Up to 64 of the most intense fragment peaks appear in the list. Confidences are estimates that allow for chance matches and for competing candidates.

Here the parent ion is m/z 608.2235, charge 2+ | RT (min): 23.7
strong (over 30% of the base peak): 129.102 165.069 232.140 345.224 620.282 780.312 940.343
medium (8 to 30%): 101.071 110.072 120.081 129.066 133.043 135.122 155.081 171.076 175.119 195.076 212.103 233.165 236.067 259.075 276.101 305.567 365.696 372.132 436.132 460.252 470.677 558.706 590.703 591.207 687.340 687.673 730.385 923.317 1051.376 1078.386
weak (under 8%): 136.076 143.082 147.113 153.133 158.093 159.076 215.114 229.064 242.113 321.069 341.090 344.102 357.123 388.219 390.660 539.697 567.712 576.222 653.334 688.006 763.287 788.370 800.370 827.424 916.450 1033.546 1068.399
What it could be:
* M(ox)QC(cam)C(cam)C(cam)DLGR	high, 99%
Elemental formula: C43H74N16O17S4
Monoisotopic mass: 1214.4301 Da
Mass error: +2.0 ppm
Share of listed intensity explained: 57%
Protein match: Fibrillin-1 (Fbn1, Q61554)
Precursor neutral mass: 1214.432 Da
Peak identities:
175.12,y1
232.14,y2
345.22,y3
460.25,y4
620.28,y5
780.31,y6
390.66,y6²⁺
940.34,y7
470.68,y7²⁺
1068.40,y8
276.10,b2
436.13,b3
158.09,y1-NH3
215.11,y2-NH3
763.29,y6-NH3
923.32,y7-NH3
1051.38,y8-NH3
212.10,b2-CH4SO
259.08,b2-NH3
372.13,b3-CH4SO
576.22,precursor-CH4SO²⁺
321.07,int C(cam)C(cam)
101.07,Q immonium
133.04,C(cam) immonium

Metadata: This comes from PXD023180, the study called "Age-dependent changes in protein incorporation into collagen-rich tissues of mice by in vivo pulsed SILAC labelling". The biological source of the sample is Mus musculus. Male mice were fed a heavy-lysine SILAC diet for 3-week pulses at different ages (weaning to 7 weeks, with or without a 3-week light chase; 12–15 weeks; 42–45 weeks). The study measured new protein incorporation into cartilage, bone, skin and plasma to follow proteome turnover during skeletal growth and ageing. Recorded for this sample: treatment: pulsed SILAC heavy lysine diet. Proteins were proteolysed with trypsin. Fragment ions were generated by HCD.